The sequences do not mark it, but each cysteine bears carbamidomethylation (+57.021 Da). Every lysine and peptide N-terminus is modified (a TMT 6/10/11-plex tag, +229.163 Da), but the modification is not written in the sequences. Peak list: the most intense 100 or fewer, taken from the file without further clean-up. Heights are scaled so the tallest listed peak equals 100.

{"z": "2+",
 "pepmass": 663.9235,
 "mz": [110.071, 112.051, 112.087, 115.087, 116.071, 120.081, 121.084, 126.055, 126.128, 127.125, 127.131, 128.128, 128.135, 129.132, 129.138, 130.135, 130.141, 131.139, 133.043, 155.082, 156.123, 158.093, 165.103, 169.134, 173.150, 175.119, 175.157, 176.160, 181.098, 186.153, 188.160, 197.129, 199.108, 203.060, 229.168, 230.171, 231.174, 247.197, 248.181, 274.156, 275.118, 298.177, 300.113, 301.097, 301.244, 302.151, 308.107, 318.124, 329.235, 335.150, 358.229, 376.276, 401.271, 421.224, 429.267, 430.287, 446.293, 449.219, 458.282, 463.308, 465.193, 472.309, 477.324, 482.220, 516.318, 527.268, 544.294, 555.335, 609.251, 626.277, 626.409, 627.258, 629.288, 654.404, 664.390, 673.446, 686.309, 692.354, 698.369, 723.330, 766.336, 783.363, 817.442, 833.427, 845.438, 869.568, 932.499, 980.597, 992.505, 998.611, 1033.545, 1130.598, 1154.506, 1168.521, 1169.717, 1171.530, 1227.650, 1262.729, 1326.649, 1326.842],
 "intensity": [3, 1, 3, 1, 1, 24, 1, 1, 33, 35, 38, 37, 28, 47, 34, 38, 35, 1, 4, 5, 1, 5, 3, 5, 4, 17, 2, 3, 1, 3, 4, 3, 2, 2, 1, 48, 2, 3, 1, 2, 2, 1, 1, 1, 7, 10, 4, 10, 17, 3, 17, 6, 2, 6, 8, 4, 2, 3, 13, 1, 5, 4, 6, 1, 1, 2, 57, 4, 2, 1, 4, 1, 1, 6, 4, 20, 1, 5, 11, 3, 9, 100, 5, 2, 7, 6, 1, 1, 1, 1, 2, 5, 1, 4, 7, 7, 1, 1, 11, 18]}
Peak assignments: 376.28 [y1 +K], 477.32 [y2 +T], 673.45 [y4 +PV], 869.57 [y6 +PV], 998.61 [y7 +E], 329.24 [b1 +V], 458.28 [b2 +E], 555.34 [b3 +P], 654.40 [b4 +V], 980.60 [y7-H2O], 301.24 [a1], 430.29 [a2], 626.41 [a4], 1326.84 [precursor], 230.17 [tag ion], 126.13 [reporter ion], 127.13 [reporter ion], 127.13 [reporter ion], 128.13 [reporter ion], 128.14 [reporter ion], 129.13 [reporter ion], 129.14 [reporter ion], 130.14 [reporter ion], 130.14 [reporter ion], 131.14 [reporter ion], 231.17 [tag ion M+1]
Matches:
  VEPVPVTK | 99%
Mods: only the fixed ones | Monoisotopic mass: 1325.8324 Da | Bond coverage: 6 of 7 | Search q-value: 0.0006 | Protein match: Kinectin (KTN1, Q86UP2) | Location: 143-150 | Stretches of unproven order: P5-V6

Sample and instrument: In terms of species, the sample is from Homo sapiens. Proteins were digested with trypsin. The peptides were measured on Q Exactive HF-X. Processing: isotope clusters collapsed and converted to charge 1; other peaks left as measured.